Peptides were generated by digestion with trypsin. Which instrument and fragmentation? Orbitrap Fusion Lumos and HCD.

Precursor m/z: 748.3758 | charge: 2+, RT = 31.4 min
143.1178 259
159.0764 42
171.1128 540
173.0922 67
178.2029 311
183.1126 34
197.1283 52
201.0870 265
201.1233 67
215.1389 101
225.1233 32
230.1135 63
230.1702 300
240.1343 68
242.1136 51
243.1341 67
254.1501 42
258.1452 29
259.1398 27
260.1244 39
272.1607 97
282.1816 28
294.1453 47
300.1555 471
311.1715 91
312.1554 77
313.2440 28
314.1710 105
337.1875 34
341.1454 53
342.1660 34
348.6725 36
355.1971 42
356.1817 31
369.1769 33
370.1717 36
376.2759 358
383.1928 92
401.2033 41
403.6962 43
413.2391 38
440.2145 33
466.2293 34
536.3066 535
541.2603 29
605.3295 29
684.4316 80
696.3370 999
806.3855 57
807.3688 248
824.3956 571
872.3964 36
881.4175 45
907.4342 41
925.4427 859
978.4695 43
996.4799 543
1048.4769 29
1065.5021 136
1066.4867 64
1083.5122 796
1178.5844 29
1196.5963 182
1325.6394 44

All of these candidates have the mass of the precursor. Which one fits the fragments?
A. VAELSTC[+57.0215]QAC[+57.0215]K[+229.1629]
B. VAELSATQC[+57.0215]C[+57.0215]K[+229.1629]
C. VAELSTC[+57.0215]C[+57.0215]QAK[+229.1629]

VAELSATQC[+57.0215]C[+57.0215]K[+229.1629], choice B.

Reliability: 0.99
Annotated peaks: 143.12 [a2], 159.08 [int(SA)], 171.11 [b2], 173.09 [int(AT)], 183.11 [int(LS-H2O)], 201.09 [int(AE)], 201.12 [int(LS)], 215.14 [int(EL-CO)], 225.12 [int(EL-H2O)], 230.11 [int(TQ)], 230.17 [intact tag], 242.11 [int(SAT-H2O)], 243.13 [int(EL)], 260.12 [int(SAT)], 272.16 [a3], 300.16 [b3], 314.17 [int(AEL)], 376.28 [y1], 401.20 [int(AELS)], 413.24 [b4], 536.31 [y2], 696.34 [y3], 806.39 [y4-H2O], 807.37 [y4-NH3], 824.40 [y4], 907.43 [y5-H2O], 925.44 [y5], 978.47 [y6-H2O], 996.48 [y6], 1065.50 [y7-H2O], 1066.49 [y7-NH3], 1083.51 [y7], 1178.58 [y8-H2O], 1196.60 [y8], 1325.64 [y9]